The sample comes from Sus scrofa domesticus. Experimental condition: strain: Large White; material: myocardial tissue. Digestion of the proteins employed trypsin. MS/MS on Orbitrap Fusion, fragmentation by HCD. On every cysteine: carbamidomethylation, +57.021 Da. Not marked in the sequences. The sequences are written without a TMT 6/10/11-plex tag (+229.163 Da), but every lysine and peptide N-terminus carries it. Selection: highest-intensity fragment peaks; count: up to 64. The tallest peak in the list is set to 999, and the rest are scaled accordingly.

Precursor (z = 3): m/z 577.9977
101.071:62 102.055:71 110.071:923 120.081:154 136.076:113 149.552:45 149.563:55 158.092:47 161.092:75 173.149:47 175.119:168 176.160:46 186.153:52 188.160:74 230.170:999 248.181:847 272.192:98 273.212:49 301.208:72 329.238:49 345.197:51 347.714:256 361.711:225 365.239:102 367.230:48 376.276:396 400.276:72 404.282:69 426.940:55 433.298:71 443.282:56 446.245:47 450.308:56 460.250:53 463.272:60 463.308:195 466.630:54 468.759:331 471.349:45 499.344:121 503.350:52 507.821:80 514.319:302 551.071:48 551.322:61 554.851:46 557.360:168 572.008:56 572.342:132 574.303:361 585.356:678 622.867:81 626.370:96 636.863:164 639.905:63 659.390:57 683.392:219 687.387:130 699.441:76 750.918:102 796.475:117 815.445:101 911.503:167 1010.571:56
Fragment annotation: y1 +K at 376.28; y2 +S at 463.31; y3 +Y at 626.37; y4 +G at 683.39; y5 +L at 796.48; y6 +D at 911.50; y7 +V at 1010.57; b1 +A at 301.21; b2 +V at 400.28; b3 +N at 514.32; b4 +A at 585.36; b5(2+) +H at 361.71; b7(2+) +VD at 468.76; b7-17(2+) at 460.25; a1 at 273.21; a4 at 557.36; immonium H at 110.07; immonium Y at 136.08; cleaved tag at 230.17
Sequences that fit: {"AVNAHVDLGYSK": 0.99}
Elemental formula: C72[13C]8H128N18[15N]2O22; Calculated monoisotopic mass: 1730.9721 Da; Backbone bonds with an ion: 11 of 11; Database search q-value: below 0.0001; Measured neutral mass: 1730.971 Da